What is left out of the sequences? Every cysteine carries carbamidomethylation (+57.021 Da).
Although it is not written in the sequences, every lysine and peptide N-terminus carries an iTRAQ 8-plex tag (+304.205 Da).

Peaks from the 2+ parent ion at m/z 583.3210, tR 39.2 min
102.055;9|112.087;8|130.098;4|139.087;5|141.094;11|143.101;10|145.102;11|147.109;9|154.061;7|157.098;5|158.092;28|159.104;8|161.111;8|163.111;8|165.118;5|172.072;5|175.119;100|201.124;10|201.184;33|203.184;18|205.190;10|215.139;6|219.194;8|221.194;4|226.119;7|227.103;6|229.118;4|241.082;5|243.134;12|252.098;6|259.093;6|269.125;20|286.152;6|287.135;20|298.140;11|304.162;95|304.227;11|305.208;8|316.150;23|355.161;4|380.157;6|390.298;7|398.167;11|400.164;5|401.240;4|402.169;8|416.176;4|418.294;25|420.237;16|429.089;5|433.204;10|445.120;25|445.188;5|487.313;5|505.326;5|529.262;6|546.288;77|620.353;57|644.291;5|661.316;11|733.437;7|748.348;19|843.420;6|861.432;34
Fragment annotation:
y1 175.119
y2 304.162
y3 433.204
y4 546.288
y5 661.316
y6 748.348
b1 418.294
b2 505.326
b3 620.353
b4 733.437
y1-NH3 158.092
y2-H2O 286.152
y2-NH3 287.135
y3-NH3 416.176
y4-NH3 529.262
y5-NH3 644.291
b2-H2O 487.313
a1 390.298
int. DL-CO 201.124
int. LE-CO 215.139
int. DL 229.118
int. EE-H2O 241.082
int. LE 243.134
int. EE 259.093
int. SDL-H2O 298.140
int. SDL 316.150
int. SDLE 445.188
imm E 102.055
imm R-NH3 112.087
whole tag 305.208
Possible peptides:
1. ISDLEER (0.85)
2. LSDLEER (0.05)
3. LSDIEER (0.05)
Leucine and isoleucine cannot be told apart here.
Mods: only the fixed ones
Calculated mass: 1164.6293 Da
Mass error: -1.6 ppm
Bond coverage: 6 of 6
Order taken from the database: none

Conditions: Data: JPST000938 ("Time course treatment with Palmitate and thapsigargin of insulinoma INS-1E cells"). Sample source (organism): Rattus rattus. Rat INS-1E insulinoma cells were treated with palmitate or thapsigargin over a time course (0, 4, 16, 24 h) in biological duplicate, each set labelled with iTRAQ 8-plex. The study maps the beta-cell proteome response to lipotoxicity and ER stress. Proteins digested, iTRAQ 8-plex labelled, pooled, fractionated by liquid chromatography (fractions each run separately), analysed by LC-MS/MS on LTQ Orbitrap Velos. Sample details: material: INS-1E insulinoma cells; strain: INS-1E. Protease: trypsin. Fragmentation was carried out by HCD, with LTQ Orbitrap Velos as the instrument.